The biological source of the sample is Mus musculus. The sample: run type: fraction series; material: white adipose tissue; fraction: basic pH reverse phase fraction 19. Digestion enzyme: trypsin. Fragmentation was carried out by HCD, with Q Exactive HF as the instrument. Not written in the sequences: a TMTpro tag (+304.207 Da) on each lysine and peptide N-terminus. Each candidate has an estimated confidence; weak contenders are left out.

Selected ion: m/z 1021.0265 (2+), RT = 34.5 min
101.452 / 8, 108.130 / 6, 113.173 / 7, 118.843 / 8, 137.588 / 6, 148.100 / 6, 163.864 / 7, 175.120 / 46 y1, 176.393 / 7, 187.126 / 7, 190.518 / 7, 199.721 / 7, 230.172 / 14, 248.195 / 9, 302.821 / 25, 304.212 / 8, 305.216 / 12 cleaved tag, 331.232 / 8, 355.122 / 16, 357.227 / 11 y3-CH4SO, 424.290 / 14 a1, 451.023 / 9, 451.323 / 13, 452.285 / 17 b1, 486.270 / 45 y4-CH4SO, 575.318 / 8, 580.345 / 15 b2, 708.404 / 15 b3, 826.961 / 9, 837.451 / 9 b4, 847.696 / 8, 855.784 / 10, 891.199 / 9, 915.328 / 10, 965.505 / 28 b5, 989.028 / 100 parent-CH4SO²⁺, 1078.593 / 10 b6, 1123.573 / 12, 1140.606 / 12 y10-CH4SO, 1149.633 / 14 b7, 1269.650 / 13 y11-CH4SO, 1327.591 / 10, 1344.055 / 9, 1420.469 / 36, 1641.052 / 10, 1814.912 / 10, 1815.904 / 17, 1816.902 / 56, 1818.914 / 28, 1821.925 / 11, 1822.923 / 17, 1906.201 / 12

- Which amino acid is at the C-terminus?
  Residue: arginine (R).

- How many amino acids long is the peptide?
  Residues: 14.

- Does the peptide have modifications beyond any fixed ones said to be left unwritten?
  Yes, the peptide is modified: oxidation on M12.

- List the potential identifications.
  FQQEQLAVQDEM[+15.9949]VR
Estimated probability: 99%

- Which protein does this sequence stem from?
  MICOS complex subunit Mic25 (Chchd6, Q91VN4), residues 128 to 141.

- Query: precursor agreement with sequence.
  The expected m/z is 1021.0208, making the error +5.6 ppm.

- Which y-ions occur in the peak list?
  y1.